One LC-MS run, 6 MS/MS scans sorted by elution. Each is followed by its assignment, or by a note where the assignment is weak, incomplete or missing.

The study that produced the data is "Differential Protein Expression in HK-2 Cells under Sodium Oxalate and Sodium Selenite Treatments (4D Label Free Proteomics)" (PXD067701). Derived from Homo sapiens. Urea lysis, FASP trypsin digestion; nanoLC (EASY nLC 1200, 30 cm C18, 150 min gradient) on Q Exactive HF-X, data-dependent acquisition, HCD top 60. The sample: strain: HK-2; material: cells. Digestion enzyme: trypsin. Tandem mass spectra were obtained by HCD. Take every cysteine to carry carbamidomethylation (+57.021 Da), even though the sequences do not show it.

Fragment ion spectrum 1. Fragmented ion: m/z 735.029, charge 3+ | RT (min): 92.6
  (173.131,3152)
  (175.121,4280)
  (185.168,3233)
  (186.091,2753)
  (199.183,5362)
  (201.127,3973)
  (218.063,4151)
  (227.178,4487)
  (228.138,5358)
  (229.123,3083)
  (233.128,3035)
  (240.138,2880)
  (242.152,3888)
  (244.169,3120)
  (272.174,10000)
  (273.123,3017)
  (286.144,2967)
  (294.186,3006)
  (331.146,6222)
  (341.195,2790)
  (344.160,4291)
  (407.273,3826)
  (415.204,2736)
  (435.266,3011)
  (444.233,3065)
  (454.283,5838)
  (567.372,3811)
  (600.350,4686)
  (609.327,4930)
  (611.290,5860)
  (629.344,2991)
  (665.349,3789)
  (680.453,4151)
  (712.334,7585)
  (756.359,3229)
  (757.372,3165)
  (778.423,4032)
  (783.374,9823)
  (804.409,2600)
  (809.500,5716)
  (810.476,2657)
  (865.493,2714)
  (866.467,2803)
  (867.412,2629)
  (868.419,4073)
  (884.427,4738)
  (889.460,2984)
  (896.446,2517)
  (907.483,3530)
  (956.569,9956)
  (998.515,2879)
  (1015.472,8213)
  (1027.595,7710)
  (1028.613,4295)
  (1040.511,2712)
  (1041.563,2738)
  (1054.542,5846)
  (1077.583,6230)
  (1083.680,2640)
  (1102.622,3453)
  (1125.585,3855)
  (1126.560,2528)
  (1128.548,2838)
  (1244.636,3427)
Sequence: GCLLIAEMSSTGSLATGDYTR
Reliability: 0.90
Bond coverage: 9 of 20
Protein match: Uridine 5'-monophosphate synthase (UMPS, P11172)
Location: 364-384
Fragment matches: 175.121 = y_1; 218.063 = b_2; 331.146 = b_3; 444.233 = b_4; 611.290 = y_5; 712.334 = y_6; 783.374 = y_7; 896.446 = y_8; 1040.511 = y_10

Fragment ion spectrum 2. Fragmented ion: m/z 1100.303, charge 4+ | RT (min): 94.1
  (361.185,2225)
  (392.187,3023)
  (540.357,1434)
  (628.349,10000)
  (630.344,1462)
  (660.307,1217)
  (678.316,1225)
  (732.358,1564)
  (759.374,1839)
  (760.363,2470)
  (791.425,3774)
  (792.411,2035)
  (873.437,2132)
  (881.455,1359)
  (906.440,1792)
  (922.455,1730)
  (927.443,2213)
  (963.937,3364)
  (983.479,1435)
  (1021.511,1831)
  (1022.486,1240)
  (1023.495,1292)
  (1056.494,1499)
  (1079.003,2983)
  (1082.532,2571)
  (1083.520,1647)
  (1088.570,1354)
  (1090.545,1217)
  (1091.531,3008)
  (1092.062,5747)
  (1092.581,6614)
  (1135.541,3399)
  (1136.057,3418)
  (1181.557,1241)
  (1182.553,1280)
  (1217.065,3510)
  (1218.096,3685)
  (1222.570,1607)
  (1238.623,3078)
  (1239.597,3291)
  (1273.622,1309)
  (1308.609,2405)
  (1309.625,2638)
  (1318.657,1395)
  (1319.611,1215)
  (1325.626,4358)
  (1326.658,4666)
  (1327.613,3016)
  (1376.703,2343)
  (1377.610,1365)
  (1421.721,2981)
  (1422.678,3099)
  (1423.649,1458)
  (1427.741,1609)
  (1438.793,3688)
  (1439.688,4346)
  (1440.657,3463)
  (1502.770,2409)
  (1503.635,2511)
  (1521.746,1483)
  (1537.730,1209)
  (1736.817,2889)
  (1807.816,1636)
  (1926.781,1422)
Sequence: IPVDASKPNPNDVEFDNLYLDMNGIIHPCTHPEDKPAPK
Reliability: 0.60
Not ruled out: another sequence or form (0.40)
Fragment matches: 540.357 = y_5; 791.425 = b_8-NH3; 881.455 = y_8; 983.479 = b_18²⁺; 1021.511 = y_18²⁺; 1056.494 = b_19-NH3²⁺; 1079.003 = y_19²⁺; 1135.541 = y_20²⁺; 1217.065 = y_21²⁺; 1273.622 = y_22²⁺; 1807.816 = b_32²⁺

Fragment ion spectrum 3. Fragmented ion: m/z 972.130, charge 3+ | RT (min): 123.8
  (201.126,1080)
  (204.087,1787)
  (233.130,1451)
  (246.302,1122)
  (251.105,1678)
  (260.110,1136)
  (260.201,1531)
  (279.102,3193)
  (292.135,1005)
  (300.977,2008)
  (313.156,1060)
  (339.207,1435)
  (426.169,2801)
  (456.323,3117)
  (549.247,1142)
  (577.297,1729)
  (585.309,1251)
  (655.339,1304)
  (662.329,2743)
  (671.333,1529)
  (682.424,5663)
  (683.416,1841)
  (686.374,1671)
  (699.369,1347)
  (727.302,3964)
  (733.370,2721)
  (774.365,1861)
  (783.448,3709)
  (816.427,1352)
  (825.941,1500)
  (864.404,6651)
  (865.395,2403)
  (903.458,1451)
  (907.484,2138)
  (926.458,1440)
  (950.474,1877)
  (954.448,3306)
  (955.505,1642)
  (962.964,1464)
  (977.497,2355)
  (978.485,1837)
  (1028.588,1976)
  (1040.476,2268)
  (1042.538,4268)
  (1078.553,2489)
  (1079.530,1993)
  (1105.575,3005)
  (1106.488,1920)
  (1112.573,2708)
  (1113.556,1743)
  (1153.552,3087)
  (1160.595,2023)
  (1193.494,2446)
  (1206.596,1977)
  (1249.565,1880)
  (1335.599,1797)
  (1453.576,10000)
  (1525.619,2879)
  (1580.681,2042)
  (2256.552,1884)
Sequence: DYFLASASCHQEAVEQTIMALQMDR
Reliability: 0.90
Bond coverage: 10 of 24
Protein match: Serine/threonine-protein phosphatase 4 regulatory subunit 1 (PPP4R1, Q8TF05)
Location: 897-921
Fragment matches: 251.105 = a_2; 279.102 = b_2; 426.169 = b_3; 549.247 = y_4; 662.329 = y_5; 733.370 = y_6; 864.404 = y_7; 950.474 = y_16²⁺; 977.497 = y_8; 1078.553 = y_9; 1206.596 = y_10

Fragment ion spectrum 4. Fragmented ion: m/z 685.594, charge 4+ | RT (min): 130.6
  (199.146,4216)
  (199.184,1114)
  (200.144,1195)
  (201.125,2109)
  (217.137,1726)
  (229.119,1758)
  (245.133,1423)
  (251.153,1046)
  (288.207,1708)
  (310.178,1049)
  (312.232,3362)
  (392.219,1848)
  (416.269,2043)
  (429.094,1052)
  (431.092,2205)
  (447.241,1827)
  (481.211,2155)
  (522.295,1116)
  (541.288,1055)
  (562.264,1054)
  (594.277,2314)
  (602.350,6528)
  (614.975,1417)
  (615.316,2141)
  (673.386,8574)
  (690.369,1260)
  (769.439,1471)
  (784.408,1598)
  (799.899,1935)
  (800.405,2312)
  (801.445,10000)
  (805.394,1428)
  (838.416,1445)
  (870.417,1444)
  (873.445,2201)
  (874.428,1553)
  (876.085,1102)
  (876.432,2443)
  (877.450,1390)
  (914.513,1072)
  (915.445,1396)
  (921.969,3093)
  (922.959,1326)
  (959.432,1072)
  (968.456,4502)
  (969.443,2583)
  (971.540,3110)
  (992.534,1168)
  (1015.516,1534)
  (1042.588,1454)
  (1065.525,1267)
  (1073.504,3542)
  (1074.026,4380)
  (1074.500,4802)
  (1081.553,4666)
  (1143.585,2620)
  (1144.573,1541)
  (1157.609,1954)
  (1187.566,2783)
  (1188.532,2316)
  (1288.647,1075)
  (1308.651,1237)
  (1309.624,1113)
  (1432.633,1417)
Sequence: LDDIHPFYADLMNILYDKDHYK
Reliability: 0.99
Bond coverage: 13 of 21
Protein match: GTP-binding protein 4 (GTPBP4, Q9BZE4)
Location: 72-93
Fragment matches: 201.125 = a_2; 229.119 = b_2; 310.178 = y_2; 447.241 = y_3; 481.211 = int DDIH; 562.264 = y_4; 594.277 = b_5; 690.369 = y_5; 805.394 = y_6; 838.416 = b_7; 876.085 = y_21³⁺; 877.450 = b_15-H2O²⁺; 968.456 = y_7; 1073.504 = y_17²⁺; 1081.553 = y_8; 1187.566 = b_10; 1308.651 = y_10
Probably mixed in: VVLLSQEMDAGLQAWQLR, charge 3, m/z 686.37; its peaks: 199.146 = b_2; 288.207 = y_2; 312.232 = b_3; 673.386 = y_5; 801.445 = y_6; 1015.516 = b_9; 1042.588 = y_9; 1143.585 = b_11; 1157.609 = y_10

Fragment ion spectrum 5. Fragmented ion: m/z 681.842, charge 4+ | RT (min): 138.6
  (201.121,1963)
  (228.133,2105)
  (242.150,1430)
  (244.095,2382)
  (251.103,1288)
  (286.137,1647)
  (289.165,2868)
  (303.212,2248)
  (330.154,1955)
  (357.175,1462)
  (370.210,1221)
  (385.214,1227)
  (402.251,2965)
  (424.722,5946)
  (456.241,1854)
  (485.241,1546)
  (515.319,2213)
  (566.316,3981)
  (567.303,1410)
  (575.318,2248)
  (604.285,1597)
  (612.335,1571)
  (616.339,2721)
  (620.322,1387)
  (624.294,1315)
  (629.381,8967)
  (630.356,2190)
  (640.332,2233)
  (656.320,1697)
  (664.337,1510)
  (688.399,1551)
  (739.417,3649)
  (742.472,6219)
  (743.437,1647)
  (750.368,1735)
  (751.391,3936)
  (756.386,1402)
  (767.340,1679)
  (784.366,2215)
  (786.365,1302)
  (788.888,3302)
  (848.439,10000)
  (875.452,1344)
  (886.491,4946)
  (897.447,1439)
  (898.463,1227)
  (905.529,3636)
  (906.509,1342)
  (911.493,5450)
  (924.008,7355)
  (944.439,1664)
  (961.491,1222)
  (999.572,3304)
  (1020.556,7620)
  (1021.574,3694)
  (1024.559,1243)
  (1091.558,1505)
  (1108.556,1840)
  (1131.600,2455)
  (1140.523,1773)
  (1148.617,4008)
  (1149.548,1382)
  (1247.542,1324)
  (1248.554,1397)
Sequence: AVDVLSELSYAPMTPDHFPSLFCK
Reliability: 0.90
Bond coverage: 8 of 23
Protein match: Pyruvate dehydrogenase phosphatase regulatory subunit, mitochondrial (PDPR, Q8NCN5)
Location: 631-654
Fragment matches: 286.137 = b_3; 385.214 = b_4; 567.303 = y_4; 604.285 = y_15³⁺; 624.294 = y_10²⁺; 751.391 = y_6; 788.888 = y_13²⁺; 898.463 = y_7; 1148.617 = b_11

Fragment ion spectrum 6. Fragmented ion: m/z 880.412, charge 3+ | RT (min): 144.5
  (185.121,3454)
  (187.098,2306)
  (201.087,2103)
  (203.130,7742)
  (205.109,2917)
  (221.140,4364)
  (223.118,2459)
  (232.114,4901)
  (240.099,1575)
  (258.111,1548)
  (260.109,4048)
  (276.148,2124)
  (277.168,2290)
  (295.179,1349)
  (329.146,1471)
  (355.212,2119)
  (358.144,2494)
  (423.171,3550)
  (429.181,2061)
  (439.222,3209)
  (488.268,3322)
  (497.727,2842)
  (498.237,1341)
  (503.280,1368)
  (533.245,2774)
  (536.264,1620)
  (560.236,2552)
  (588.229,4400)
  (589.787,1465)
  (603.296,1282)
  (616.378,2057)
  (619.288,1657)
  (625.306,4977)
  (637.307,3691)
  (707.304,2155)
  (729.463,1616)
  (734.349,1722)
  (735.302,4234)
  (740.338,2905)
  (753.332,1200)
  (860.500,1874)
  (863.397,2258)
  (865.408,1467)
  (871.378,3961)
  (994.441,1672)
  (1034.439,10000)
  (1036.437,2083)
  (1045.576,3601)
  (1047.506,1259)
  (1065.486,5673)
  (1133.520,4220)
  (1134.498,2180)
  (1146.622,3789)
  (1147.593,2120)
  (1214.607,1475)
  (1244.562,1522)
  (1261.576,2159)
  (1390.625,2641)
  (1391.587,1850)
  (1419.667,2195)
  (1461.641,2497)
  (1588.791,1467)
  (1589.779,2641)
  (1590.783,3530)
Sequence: CVYITPMEALAEQVYMDWYEK
Reliability: 0.99
Bond coverage: 17 of 20
Protein match: U5 small nuclear ribonucleoprotein 200 kDa helicase (SNRNP200, O75643)
Location: 1376-1396
Fragment matches: 232.114 = a_2; 260.109 = b_2; 358.144 = int PME; 423.171 = b_3; 429.181 = int PMEA; 439.222 = y_3; 536.264 = b_4; 619.288 = b_5-H2O; 625.306 = y_4; 637.307 = b_5; 734.349 = b_6; 740.338 = y_5; 865.408 = b_7; 871.378 = y_6; 994.441 = b_8; 1034.439 = y_7; 1065.486 = b_9; 1133.520 = y_8; 1244.562 = y_9-NH3; 1261.576 = y_9; 1390.625 = y_10; 1461.641 = y_11